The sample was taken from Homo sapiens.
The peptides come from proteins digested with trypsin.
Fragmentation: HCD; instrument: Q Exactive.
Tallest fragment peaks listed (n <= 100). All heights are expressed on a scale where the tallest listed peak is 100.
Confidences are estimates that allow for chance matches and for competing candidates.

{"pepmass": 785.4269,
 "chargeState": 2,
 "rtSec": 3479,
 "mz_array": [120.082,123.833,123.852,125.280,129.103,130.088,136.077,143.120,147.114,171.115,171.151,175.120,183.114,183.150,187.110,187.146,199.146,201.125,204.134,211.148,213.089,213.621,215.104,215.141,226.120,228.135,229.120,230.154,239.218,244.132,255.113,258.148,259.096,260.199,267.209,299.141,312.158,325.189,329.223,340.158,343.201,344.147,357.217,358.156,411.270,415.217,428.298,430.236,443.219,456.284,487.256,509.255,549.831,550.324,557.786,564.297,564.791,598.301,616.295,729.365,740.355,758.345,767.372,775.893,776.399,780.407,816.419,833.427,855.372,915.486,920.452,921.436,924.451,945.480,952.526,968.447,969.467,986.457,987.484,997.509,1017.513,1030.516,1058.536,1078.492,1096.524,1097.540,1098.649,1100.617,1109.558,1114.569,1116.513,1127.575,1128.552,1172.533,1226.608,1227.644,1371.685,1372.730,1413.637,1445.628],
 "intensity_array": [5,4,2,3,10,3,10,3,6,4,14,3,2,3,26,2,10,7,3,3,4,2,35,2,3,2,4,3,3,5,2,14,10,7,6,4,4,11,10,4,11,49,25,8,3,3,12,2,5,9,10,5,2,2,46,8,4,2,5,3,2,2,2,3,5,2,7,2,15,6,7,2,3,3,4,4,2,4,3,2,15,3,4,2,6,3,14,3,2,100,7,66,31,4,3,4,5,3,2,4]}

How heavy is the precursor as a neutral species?
The expression (m/z − 1.00728) × 2 evaluates to 1568.839 Da.

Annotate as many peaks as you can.
y(10) 1114.569, y(10)++ 557.786, y(3)-H2O 357.217, y(9) 1017.513, internal-SGL 258.148, a(2) 171.151, b(4) 343.201, b(4)-H2O 325.189, b(2) 199.146, y(1)-H2O 129.103, b(5) 456.284, y(2) 260.199, y(8) 920.452, y(1) 147.114, y(6) 776.399, y(9)++ 509.255, y(13) 1371.685, internal-VSG 244.132, y(11) 1227.644, y(1)-NH3 130.088, y(10)-NH3 1097.540, internal-VSG-H2O 226.120, y(7) 833.427

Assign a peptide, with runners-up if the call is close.
VVSGLPPSGSWQDLK
ID confidence: 99%
Next best: n/a